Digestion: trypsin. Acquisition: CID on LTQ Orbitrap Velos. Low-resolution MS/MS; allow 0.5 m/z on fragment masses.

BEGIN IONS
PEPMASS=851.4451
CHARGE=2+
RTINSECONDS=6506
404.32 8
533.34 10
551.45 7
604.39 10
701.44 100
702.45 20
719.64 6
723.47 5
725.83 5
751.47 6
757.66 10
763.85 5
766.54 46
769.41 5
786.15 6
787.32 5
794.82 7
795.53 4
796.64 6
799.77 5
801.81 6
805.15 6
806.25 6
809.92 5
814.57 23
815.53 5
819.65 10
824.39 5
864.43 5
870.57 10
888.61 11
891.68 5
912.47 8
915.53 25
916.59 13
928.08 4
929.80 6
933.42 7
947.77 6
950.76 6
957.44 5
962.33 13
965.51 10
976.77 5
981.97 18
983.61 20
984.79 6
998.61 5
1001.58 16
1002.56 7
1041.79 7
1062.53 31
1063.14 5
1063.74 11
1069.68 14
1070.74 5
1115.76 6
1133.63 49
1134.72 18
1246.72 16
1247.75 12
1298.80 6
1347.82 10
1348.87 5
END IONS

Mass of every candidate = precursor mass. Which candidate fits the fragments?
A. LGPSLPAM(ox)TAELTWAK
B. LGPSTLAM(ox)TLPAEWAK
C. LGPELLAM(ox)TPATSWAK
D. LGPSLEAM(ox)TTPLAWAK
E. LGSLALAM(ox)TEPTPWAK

B
Matched b and y fragment ions: 6 for A, 16 for B, 4 for C, 8 for D and 5 for E.

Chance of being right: 99%
Peak annotations: y3 = 404.32; y4 = 533.34; b6-H2O = 551.45; y5 = 604.39; y6 = 701.44; y6 isotope = 702.45; y14-H2O++ = 757.66; y14++ = 766.54; b8-H2O = 769.41; y7 = 814.57; y7 isotope = 815.53; b9-H2O = 870.57; b9 = 888.61; y8 = 915.53; y8 isotope = 916.59; b10-H2O = 983.61; b10-H2O isotope = 984.79; b10 = 1001.58; b10 isotope = 1002.56; y9 = 1062.53; y10 = 1133.63; y10 isotope = 1134.72; y11 = 1246.72; y11 isotope = 1247.75; b13 = 1298.80; y12 = 1347.82; y12 isotope = 1348.87